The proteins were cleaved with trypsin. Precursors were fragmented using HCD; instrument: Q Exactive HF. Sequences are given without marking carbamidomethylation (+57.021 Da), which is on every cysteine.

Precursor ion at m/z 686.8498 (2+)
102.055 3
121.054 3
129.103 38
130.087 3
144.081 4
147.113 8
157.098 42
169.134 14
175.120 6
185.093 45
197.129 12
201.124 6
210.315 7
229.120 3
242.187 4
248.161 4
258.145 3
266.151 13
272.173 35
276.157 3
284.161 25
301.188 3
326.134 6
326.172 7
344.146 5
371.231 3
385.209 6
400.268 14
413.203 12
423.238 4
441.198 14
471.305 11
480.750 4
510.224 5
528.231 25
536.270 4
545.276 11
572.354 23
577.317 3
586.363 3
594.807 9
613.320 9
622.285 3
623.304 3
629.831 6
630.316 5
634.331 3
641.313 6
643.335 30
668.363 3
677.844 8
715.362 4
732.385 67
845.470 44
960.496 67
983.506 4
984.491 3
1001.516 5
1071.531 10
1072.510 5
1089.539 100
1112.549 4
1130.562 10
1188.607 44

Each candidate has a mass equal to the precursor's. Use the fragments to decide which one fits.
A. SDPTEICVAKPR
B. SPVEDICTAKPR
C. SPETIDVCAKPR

Option B: SPVEDICTAKPR. Ion matches (b and y): 5 for A, 20 for B and 8 for C.

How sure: 99%
Peak labels: y9 1089.539 | y8 960.496 | y6 732.385 | b2 185.093 | y10 1188.607 | y7 845.470 | a2 157.098 | y2 272.173 | y11^2+ 643.335 | b3 284.161 | b5 528.231 | y5 572.354 | int. PV-CO 169.134 | int. PVED 441.198 | y3 400.268 | b3-H2O 266.151 | int. PV 197.129 | b4 413.203 | y4 471.305 | y9^2+ 545.276 | y9-H2O 1071.531 | y10^2+ 594.807 | a6 613.320 | parent-H2O^2+ 677.844 | int. PVE 326.172 | int. VE-CO 201.124 | b6 641.313 | y1 175.120 | int. VED-H2O 326.134 | a4 385.209 | int. VED 344.146 | y9-NH3 1072.510 | b5-H2O 510.224 | y9-H2O^2+ 536.270 | y6-NH3 715.362 | y7^2+ 423.238 | y8^2+ 480.750 | b6-H2O 623.304 | int. VE 229.120 | y11-H2O^2+ 634.331 | int. TAK 301.188 | imm(E) 102.055